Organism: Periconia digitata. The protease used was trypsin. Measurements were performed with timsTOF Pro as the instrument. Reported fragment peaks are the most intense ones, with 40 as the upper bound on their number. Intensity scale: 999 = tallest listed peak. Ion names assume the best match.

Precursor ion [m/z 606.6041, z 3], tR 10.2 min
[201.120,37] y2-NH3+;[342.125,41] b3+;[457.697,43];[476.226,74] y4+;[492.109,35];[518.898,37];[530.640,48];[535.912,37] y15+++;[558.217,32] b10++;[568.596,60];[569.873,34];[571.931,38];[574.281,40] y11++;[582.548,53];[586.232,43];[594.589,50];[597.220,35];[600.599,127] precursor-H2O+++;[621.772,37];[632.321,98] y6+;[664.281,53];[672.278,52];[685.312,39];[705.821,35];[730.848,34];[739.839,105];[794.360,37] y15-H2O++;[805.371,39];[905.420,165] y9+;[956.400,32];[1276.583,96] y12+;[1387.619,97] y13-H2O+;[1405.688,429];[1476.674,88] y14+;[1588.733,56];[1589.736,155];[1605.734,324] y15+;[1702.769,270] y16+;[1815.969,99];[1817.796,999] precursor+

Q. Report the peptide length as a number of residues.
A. The peptide has 17 residues.

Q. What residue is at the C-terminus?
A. Lysine (K).

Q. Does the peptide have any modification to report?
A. Nope.

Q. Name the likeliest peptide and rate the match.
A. DPEAEENKDSAGVEEAK
Confidence: high
Runners-up: n/a